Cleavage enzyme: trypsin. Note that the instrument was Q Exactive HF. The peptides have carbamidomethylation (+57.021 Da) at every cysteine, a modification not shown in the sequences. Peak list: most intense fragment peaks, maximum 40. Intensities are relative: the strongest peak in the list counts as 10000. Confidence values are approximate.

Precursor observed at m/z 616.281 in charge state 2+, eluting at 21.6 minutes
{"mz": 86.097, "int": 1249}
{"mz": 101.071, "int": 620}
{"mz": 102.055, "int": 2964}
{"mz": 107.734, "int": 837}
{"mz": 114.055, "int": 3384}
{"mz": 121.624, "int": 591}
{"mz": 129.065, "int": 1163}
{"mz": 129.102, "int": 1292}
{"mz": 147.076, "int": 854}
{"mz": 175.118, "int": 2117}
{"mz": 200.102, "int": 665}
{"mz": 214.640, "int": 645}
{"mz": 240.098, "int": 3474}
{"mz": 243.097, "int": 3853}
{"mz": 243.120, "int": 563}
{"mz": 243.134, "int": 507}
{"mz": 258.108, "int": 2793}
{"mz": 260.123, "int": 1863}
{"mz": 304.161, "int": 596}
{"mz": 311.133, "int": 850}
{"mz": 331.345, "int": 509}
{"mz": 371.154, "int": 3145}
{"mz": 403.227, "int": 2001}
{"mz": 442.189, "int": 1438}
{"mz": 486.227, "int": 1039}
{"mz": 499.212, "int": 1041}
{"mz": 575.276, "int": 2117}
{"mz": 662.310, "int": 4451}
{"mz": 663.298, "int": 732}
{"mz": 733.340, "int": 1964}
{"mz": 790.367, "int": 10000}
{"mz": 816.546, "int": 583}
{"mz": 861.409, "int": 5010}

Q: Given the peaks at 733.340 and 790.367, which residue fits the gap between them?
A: The peaks are 57.027 apart, matching glycine (G) with residue mass 57.021.

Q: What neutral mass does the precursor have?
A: Using (m/z − 1.00728) × 2, the mass is 1230.547 Da.

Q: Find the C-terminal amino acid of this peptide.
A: Arginine, written R.

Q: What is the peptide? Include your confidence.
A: [+42.0106]-AEQAGASGDVER 0.99

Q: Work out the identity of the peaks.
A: 175.118: y1, 304.161: y2, 403.227: y3, 575.276: y5, 662.310: y6, 733.340: y7, 790.367: y8, 861.409: y9, 114.055: b1, 243.097: b2, 371.154: b3, 442.189: b4, 499.212: b5, 486.227: y10-H2O++, 129.065: internal AG, 200.102: internal QA, 240.098: internal EQ-H2O, 258.108: internal EQ, 101.071: imm Q, 102.055: imm E

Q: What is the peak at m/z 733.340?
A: The peak at m/z 733.340 belongs to y7, i.e. the last 7 residues (ASGDVER), charge 1+.

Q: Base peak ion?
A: The peak at m/z 790.367 belongs to y8, i.e. the last 8 residues (GASGDVER), charge 1+.